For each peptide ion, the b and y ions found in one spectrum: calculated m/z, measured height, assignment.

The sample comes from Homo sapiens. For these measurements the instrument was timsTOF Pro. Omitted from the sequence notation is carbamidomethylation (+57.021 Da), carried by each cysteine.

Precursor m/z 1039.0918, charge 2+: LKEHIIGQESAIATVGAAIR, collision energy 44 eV
430.2773	15	y4
487.2987	100	y5
508.2878	55	b4
621.3719	82	b5
687.4148	94	y7
734.4559	62	b6
758.4519	89	y8
871.5359	17	y9
919.5359	100	b8
942.5731	91	y10
1029.6051	35	y11
1048.5786	18	b9
1286.7063	15	y13
1343.7278	47	y14
1456.8118	91	y15

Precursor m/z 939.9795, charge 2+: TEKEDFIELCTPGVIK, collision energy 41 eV
488.2351	53	b4
513.3395	58	y5
603.2620	70	b5
614.3872	53	y6
750.3304	79	b6
774.4178	100	y7
863.4146	41	b7
887.5019	61	y8
992.4571	68	b8
1016.5445	39	y9
1129.6285	72	y10
1265.5718	15	b10
1276.6970	11	y11
1366.6195	12	b11
1520.7665	24	y13

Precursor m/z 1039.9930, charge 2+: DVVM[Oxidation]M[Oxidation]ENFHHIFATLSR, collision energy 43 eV
314.1711	100	b3
461.2065	63	b4
694.3882	63	y6
998.3958	76	b8
1081.5901	86	y9

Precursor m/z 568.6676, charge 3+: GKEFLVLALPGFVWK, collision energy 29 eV
333.1921	11	y2
337.6972	31	b6++
367.2052	58	y6++
394.2393	22	b7++
423.7473	34	y7++
429.7578	19	b8++
432.2605	15	y3
462.2347	18	b4
486.2999	3	b9++
515.8079	19	y9++
575.3188	20	b5
579.3289	7	y4
636.3504	13	y5
674.3872	25	b6
733.4032	100	y6
787.4713	23	b7
846.4872	16	y7
858.5084	14	b8
917.5244	15	y8
971.5924	20	b9
1030.6084	3	y9
1129.6769	3	y10

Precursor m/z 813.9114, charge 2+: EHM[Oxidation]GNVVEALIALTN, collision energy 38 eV
234.1084	67	y2
414.1442	56	b3
418.2296	57	y4
471.1656	48	b4
585.2086	44	b5
644.3978	52	y6
684.2770	34	b6
715.4349	100	y7
783.3454	88	b7
912.3880	58	b8
983.4251	42	b9
1096.5092	86	b10
1209.5933	23	b11
1280.6304	37	b12
1393.7144	38	b13

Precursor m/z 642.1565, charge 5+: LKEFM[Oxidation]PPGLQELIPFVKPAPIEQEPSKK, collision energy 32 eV
459.2926	30	y4
528.2902	58	y9++
588.3351	30	y5
643.8261	33	b11++
665.3327	8	b5
676.3826	36	y12++
716.3937	21	y6
762.3855	28	b6
799.4510	100	y14++
845.4363	55	y7
847.9774	30	y15++
916.4597	31	b8
1029.5438	30	b9
1055.5731	7	y9
1089.6121	7	y19++
1126.6102	28	y10
1223.6631	14	y11
1286.6449	17	b11

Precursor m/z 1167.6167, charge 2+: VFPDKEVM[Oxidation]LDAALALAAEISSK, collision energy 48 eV
321.1768	68	y3
434.2609	41	y4
563.3035	27	y5
634.3406	65	y6
705.3777	15	y7
716.3614	61	b6
815.4298	50	b7
818.4618	44	y8
889.4989	77	y9
962.4652	78	b8
1002.5830	77	y10
1073.6201	68	y11
1075.5492	60	b9
1144.6572	43	y12
1445.7345	100	b13
1629.8557	28	b15

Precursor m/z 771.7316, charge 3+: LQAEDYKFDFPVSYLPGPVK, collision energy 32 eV
242.1499	34	b2
313.1870	58	b3
400.2554	29	y4
442.2296	39	b4
497.3082	44	y5
528.8080	100	y10++
555.7587	20	b9++
557.2566	31	b5
602.3422	35	y11++
610.3923	42	y6
629.2930	28	b10++
677.8193	24	b11++
720.3199	16	b6
770.8696	36	b13++
773.4556	23	y7
848.4149	28	b7
852.4012	19	b14++
860.4876	69	y8
878.9691	12	y15++
936.4825	39	y16++
959.5560	47	y9
995.4833	20	b8
1001.0038	35	y17++
1036.5223	93	y18++
1056.6088	6	y10
1110.5103	28	b9
1203.6772	21	y11
1257.5786	22	b10
1318.7042	14	y12
1465.7726	7	y13

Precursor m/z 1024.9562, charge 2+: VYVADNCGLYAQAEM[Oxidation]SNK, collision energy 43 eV
263.1390	56	b2
362.2074	79	b3
433.2445	100	b4
695.3029	18	y6
879.3665	50	b8
894.3986	38	y8
992.4506	61	b9
1057.4619	33	y9
1227.5674	18	y11
1387.5980	41	y12

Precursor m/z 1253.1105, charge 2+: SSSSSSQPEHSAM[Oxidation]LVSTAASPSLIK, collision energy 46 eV
644.3978	75	y6
651.2580	77	b7
715.4349	56	y7
786.4720	100	y8
887.5197	63	y9
974.5517	56	y10
1186.7042	44	y12
1432.6010	39	b14